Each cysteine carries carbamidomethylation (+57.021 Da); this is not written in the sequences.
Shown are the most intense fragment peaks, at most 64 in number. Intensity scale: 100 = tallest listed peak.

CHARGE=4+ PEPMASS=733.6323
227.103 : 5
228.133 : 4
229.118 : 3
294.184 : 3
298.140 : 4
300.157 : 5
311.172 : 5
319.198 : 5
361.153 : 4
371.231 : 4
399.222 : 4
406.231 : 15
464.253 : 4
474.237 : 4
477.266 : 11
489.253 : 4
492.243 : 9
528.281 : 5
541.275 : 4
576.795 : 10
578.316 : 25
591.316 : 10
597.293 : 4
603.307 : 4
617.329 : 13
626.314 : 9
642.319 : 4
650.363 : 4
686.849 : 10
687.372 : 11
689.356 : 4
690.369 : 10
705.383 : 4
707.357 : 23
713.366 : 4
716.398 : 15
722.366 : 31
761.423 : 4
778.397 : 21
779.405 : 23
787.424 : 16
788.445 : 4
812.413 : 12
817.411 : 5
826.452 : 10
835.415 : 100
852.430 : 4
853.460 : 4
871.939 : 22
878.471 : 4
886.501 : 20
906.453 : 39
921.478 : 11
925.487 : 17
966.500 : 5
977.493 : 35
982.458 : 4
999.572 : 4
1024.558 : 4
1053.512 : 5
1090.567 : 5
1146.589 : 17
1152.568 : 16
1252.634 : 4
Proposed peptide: AGYSLVVADRNPEAIADVIAAGAETASTAK
Confidence in the match: confident, 99%
Other possibilities: nothing close
Theoretical neutral mass: 2930.4985 Da
Mass error: +0.5 ppm
Matched intensity: 62%
Cleavages seen: 17 of 29
Species: Escherichia coli
Order not fixed by the main ion series: A1-L5, V7-A8, D9-N11, P12-E13, I15-D17, T28-K30
What each peak is: internal-PE (227.103), internal-PEA (298.140), internal-IAD (300.157), y3 (319.198), b4-H2O (361.153), internal-IADV (399.222), y4 (406.231), a5 (464.253), b5-H2O (474.237), y5 (477.266), y11²⁺ (489.253), b5 (492.243), y6 (578.316), b6 (591.316), b13²⁺ (686.849), y7-H2O (689.356), y7 (707.357), b14-H2O²⁺ (713.366), b14²⁺ (722.366), b8 (761.423), y8 (778.397), y9-H2O (817.411), y9 (835.415), b17²⁺ (871.939), y10 (906.453), b18²⁺ (921.478), y11 (977.493), y12 (1090.567), b11 (1146.589)
Likely co-fragmented peptide: NLQQSAPINFSLVAVNLDQK (3+), giving b2 (228.133), y5 (617.329), b6 (642.319), y6 (716.398), y8 (886.501), b9 (966.500)

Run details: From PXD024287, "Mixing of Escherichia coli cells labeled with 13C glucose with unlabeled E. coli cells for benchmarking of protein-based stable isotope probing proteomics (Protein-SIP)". Organism of origin: Escherichia coli. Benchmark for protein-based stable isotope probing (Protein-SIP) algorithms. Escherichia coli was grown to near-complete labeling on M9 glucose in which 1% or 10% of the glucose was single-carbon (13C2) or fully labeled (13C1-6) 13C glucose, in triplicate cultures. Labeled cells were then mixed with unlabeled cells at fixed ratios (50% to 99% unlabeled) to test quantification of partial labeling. The sample: strain: K-12; material: cell pellet; medium: M9 minimal medium with glucose. The sample was digested using trypsin. The measurements used Q Exactive Plus as the mass spectrometer and HCD for fragmentation.